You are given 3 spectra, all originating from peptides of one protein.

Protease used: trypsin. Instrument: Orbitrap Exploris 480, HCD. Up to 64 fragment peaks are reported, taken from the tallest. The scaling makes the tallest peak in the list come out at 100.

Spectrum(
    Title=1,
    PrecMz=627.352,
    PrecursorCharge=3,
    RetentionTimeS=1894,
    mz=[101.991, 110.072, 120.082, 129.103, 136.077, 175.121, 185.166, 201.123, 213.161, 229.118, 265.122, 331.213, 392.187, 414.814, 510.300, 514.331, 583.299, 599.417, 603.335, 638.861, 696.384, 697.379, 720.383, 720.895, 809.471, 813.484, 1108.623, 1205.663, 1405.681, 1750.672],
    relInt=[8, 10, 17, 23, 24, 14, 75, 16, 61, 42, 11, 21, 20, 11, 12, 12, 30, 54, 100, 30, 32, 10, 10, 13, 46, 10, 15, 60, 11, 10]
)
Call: LVVEYAPDAILIHDGVR, 99%
Peaks accounted for:
* 110.072 = imm(H)
* 136.077 = imm(Y)
* 175.121 = y1
* 185.166 = a2
* 201.123 = internal-VE-CO
* 213.161 = b2
* 229.118 = internal-VE
* 331.213 = y3
* 392.187 = internal-VEY
* 510.300 = internal-PDAIL
* 583.299 = y5
* 603.335 = y11^2
* 638.861 = y12^2
* 696.384 = y6
* 720.383 = y13^2
* 809.471 = y7
* 1108.623 = y10
* 1205.663 = y11

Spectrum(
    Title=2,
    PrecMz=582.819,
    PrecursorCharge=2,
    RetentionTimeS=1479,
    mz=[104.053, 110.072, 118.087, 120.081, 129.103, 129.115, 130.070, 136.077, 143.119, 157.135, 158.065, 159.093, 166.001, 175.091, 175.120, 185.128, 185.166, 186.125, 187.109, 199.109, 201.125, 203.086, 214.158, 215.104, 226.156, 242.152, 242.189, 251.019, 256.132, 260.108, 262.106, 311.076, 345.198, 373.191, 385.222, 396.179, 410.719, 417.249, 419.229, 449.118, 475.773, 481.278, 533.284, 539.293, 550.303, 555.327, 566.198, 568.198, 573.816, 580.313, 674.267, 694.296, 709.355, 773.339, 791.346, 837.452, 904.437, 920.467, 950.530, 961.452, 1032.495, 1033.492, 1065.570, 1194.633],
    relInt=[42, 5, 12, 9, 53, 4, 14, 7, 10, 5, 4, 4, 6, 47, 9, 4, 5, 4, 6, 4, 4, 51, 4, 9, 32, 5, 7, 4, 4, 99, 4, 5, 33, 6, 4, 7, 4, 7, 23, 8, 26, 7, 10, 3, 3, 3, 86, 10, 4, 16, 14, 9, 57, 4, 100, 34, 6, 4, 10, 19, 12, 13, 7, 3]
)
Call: VDIKEYLER, 99%
Peaks accounted for:
* 129.115 = imm(R)
* 136.077 = imm(Y)
* 175.120 = y1
* 187.109 = a2
* 215.104 = b2
* 410.719 = y6-NH3^2
* 417.249 = y3
* 419.229 = y6^2
* 475.773 = y7^2
* 533.284 = y8^2
* 573.816 = p-H2O^2
* 580.313 = y4
* 709.355 = y5
* 837.452 = y6
* 950.530 = y7
* 1065.570 = y8

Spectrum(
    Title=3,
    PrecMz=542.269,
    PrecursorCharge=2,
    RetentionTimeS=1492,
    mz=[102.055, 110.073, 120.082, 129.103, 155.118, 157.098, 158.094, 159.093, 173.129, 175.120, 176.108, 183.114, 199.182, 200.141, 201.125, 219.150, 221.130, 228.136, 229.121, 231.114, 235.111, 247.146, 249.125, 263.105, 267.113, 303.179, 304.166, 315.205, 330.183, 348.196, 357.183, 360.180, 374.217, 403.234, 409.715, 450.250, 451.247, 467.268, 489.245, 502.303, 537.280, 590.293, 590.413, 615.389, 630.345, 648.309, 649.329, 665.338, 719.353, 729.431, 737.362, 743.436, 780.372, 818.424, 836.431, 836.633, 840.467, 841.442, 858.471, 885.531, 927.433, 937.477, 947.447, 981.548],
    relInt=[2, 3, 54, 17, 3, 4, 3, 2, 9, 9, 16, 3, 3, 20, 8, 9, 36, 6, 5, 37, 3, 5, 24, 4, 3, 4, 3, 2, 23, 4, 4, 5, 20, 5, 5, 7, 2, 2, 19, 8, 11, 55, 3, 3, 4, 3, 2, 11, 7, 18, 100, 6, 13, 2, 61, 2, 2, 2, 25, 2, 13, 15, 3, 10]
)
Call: GVFDQSGAFR, 99%
Peaks accounted for:
* 120.082 = imm(F)
* 129.103 = a2
* 157.098 = b2
* 158.094 = y1-NH3
* 175.120 = y1
* 304.166 = b3
* 450.250 = y4
* 537.280 = y5
* 648.309 = y6-NH3
* 665.338 = y6
* 780.372 = y7
* 927.433 = y8

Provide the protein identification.
histidine kinase (C3Y92_11845, A0A4P6HMM2, Solidesulfovibrio carbinolicus).

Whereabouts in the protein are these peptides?
LVVEYAPDAILIHDGVR (97-113), GVFDQSGAFR (315-324), VDIKEYLER (539-547).

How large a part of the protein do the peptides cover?
5%, that is 36 of 677 residues.